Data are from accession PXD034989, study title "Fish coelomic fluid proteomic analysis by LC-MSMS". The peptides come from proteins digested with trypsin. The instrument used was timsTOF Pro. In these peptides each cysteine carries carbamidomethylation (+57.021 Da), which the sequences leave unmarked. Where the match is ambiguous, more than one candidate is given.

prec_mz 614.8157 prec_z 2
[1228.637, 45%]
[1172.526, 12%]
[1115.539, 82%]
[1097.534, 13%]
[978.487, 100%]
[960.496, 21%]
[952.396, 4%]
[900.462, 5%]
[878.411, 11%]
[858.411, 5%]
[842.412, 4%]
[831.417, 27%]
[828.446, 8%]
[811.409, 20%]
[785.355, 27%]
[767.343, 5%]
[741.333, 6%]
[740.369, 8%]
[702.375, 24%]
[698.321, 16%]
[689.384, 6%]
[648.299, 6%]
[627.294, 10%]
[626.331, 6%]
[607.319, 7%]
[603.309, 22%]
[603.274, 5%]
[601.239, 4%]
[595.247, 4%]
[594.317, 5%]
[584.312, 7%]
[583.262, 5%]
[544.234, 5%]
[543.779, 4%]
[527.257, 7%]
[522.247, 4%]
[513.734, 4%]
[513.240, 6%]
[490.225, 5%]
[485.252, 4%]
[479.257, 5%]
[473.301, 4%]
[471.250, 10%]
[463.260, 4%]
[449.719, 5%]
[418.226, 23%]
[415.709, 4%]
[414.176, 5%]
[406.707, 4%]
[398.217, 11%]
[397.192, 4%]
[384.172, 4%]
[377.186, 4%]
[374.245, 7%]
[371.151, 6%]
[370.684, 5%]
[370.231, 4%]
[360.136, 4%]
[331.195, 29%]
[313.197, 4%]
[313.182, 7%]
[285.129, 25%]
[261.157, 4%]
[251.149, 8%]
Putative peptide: IHFEVNASPSK (0.99)
Calculated monoisotopic mass: 1227.6248 Da | Precursor mass error: -6.5 ppm | Share of listed intensity explained: 56% | Cleavages seen: 8 of 10 | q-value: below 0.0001 | Source protein: Vitellogenin 3, phosvitinless (vtg3, A0A8D0AVN1) | Location: 1020-1030 | Precursor neutral mass: 1227.617 Da
Ion assignments:
ion	m/z
y3 +PSK	331.20
y4 +S	418.23
y6 +NA	603.31
y7 +V	702.38
y8 +E	831.42
y9 +F	978.49
y10 +H	1115.54
b2 +IH	251.15
b3 +F	398.22
b4 +E	527.26
b5 +V	626.33
b6 +N	740.37
b6++	370.68
b7 +A	811.41
b8++ +S	449.72
y3-H2O	313.18
y5-H2O	471.25
y10-H2O	1097.53
internal HFE	414.18
internal FEVN	490.23
internal HFEV	513.24